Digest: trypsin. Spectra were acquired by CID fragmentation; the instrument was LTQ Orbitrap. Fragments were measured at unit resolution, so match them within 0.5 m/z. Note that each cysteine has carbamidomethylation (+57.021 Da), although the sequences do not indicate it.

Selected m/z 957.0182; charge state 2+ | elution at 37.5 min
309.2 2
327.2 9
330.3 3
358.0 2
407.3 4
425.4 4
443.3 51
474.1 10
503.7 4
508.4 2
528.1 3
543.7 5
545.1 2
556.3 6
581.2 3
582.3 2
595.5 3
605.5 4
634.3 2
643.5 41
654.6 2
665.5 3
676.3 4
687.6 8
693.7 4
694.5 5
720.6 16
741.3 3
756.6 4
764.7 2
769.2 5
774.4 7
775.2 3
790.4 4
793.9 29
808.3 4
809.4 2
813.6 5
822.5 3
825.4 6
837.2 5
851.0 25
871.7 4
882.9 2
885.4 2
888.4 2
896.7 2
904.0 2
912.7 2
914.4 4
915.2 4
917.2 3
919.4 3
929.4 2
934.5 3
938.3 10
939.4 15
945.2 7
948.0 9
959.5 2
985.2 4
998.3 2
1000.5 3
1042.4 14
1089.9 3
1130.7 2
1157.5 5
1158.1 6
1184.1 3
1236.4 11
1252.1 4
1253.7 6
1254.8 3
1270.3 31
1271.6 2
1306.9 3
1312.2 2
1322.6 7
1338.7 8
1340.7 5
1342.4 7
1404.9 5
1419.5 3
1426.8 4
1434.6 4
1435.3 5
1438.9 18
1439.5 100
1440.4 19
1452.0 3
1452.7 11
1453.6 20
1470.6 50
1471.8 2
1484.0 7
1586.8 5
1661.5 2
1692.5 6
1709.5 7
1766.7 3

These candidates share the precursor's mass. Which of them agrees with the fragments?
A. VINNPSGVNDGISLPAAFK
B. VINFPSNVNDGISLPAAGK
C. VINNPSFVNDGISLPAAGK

B; VINFPSNVNDGISLPAAGK. The counts of b and y ions that match are 6 for A, 22 for B and 18 for C.

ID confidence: firm, 99%
Fragment assignments: 1439.5 y15; 443.3 y5; 1470.6 b14; 643.5 y7; 1270.3 b12; 793.9 y16 2+; 851.0 y17 2+; 1453.6 b14-NH3; 1440.4 y15 M+1; 720.6 y15 2+; 1042.4 y11; 1452.7 b14-H2O; 474.1 b4; 948.0 prec-H2O 2+; 327.2 b3; 1342.4 y14; 556.3 y6; 1586.8 y16; 1157.5 b11; 985.2 b9; 1766.7 b18